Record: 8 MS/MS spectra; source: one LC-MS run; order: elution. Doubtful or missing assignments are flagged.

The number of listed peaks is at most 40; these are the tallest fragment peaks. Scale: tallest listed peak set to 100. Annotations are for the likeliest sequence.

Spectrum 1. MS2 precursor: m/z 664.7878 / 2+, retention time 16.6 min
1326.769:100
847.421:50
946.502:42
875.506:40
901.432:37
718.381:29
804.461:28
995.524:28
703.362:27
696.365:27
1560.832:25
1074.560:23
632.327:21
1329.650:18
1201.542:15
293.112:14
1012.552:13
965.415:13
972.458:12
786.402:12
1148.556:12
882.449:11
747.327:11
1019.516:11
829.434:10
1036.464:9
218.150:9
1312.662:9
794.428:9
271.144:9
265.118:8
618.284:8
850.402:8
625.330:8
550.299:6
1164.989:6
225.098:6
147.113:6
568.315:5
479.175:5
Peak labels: y1 (147.113) | y2 (218.150) | y6 (632.327) | y7 (703.362) | y8 (850.402) | y9 (965.415) | y10 (1036.464) | b2 (293.112) | b4 (479.175) | y8-CH4SO (786.402) | y9-CH4SO (901.432) | y10-CH4SO (972.458) | a2 (265.118)
Candidates:
* (+27.99)-TYADM(+15.99)AGEEVAK (85%)
* something else (15%)
Mass error: +0.6 ppm; Matched intensity: 24%

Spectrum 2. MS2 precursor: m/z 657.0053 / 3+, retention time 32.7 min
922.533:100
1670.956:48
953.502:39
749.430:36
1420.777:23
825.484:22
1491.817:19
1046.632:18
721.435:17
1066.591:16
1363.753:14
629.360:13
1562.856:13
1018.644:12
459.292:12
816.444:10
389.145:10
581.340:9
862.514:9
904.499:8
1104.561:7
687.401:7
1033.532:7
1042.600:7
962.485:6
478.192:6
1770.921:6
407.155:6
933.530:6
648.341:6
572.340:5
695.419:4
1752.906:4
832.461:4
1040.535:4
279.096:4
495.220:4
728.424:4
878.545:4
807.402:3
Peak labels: y4 (459.292) | y6 (687.401) | y7 (816.444) | y8 (953.502) | y9 (1066.591) | y12 (1363.753) | y13 (1420.777) | y14 (1491.817) | y15 (1562.856) | b2 (279.096) | b3 (407.155) | b4 (478.192) | b3-H2O (389.145) | internal HEVE (495.220)
Candidates:
* (+27.99)-YSQAAGPSLIHEVEPSKK (80%)
* YS(+27.99)QAAGPSLIHEVEPSKK (5%)
* something else (15%)
Positional isomers that this scan does not fully resolve.

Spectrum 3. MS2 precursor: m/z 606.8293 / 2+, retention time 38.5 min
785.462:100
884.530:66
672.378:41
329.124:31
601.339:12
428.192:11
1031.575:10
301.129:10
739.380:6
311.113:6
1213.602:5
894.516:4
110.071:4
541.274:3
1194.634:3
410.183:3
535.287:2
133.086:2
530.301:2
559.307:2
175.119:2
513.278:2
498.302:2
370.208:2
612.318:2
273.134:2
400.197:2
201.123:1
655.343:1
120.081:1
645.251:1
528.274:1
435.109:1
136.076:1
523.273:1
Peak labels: y1 (175.119) | y5 (530.301) | y6 (601.339) | y7 (672.378) | y8 (785.462) | y9 (884.530) | b2 (329.124) | b3 (428.192) | b4 (541.274) | b5 (612.318) | y5-NH3 (513.278) | b2-H2O (311.113) | b3-H2O (410.183) | a2 (301.129) | a3 (400.197) | internal LAAN (370.208) | imm(H) (110.071) | imm(Y) (136.076)
Candidates:
* (+27.99)-YHVLAANLGAR (80%)
* something else (20%)

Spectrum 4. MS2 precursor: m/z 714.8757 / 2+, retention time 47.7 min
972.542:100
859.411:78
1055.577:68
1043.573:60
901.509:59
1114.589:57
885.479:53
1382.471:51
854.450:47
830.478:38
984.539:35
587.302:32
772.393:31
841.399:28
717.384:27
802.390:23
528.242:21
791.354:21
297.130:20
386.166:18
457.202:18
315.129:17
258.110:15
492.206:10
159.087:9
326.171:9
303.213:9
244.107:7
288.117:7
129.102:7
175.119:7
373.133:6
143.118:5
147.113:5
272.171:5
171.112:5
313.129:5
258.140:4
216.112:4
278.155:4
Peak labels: y1 (175.119) | y2 (303.213) | y6 (717.384) | y7 (830.478) | y8 (901.509) | y9 (972.542) | y10 (1043.573) | b3 (315.129) | b4 (386.166) | b5 (457.202) | b6 (528.242)
Candidates:
* (+27.99)-ASQAAAALLDADKR (75%)
* AS(+27.99)QAAAALLDADKR (5%)
* something else (20%)
Positional isomers that this scan does not fully resolve.

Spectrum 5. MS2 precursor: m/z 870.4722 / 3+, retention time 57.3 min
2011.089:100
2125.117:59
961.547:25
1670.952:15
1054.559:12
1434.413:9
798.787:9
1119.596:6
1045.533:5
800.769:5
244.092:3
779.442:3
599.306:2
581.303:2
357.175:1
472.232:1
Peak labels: y14++ (779.442) | y15 (1670.952) | y18 (2011.089) | y19 (2125.117) | b2 (244.092) | b3 (357.175) | b5 (599.306) | y19-NH3++ (1054.559) | b5-H2O (581.303)
Candidates:
* (+27.99)-SQLKNPQDIEAQTTALQIASLRR (40%)
* something else (60%)

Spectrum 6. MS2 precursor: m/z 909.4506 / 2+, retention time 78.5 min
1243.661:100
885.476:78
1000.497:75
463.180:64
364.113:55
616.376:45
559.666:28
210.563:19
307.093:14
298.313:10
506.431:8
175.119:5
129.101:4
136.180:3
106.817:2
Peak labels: y1 (175.119) | y6 (616.376) | y9 (885.476) | y10 (1000.497) | b2 (307.093) | b3 (364.113) | b4 (463.180)
Candidates:
* (+27.99)-DYGVLIEDGPDAGVTLR (40%)
* something else (60%)

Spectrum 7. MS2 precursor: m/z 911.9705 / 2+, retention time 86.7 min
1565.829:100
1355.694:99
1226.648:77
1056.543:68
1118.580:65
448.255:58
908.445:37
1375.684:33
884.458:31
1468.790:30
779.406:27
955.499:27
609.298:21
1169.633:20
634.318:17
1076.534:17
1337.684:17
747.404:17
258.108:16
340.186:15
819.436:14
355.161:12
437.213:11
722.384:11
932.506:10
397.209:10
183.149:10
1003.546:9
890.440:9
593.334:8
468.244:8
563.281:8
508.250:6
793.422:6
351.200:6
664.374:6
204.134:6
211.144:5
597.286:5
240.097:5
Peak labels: y2 (204.134) | y3 (351.200) | y4 (448.255) | y5 (563.281) | y6 (634.318) | y7 (747.404) | y8 (884.458) | y9 (955.499) | y10 (1056.543) | y11 (1169.633) | y12 (1226.648) | y13 (1355.694) | y14 (1468.790) | y15 (1565.829) | b2 (258.108) | b3 (355.161) | b4 (468.244) | b5 (597.286) | b10 (1076.534) | b13 (1375.684) | y13-H2O (1337.684) | b2-H2O (240.097) | internal PI-CO (183.149) | internal PI (211.144) | internal PIE (340.186) | internal PIEG (397.209) | internal HLAD (437.213)
Candidates:
* (+27.99)-TQPIEGLTAHLADPFGK (90%)
Mass error: +0.2 ppm; Matched intensity: 76%

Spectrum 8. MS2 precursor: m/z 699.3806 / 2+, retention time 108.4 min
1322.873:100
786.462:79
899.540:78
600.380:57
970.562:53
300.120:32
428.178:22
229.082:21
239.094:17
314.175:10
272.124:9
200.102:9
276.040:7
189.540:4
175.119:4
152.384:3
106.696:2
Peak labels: y1 (175.119) | y6 (600.380) | y7 (786.462) | y8 (899.540) | b2 (229.082) | b3 (300.120) | b4 (428.178) | a3 (272.124) | internal AQ (200.102)
Candidates:
* (+27.99)-EAAQALWGLAALR (90%)
Mass error: +0.2 ppm; Matched intensity: 61%

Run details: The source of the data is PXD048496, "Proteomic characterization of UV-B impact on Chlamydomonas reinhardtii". The sample derives from Chlamydomonas reinhardtii. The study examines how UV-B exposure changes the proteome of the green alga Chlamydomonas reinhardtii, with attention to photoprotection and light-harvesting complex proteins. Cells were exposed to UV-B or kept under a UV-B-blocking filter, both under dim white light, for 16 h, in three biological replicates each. Cells disrupted with glass beads; membrane-enriched pellet solubilized in SDS/Laemmli, stacked in NuPAGE gel, in-gel trypsin digestion; nanoLC-MS/MS on a C18 column with 120-min gradient, Q Exactive HF, label-free. Recorded for this sample: material: cells, membrane-enriched pellet; treatment: UV-B; time: 16 h; medium: High Salt Medium. The protease here was trypsin. The measurements were made on Q Exactive HF.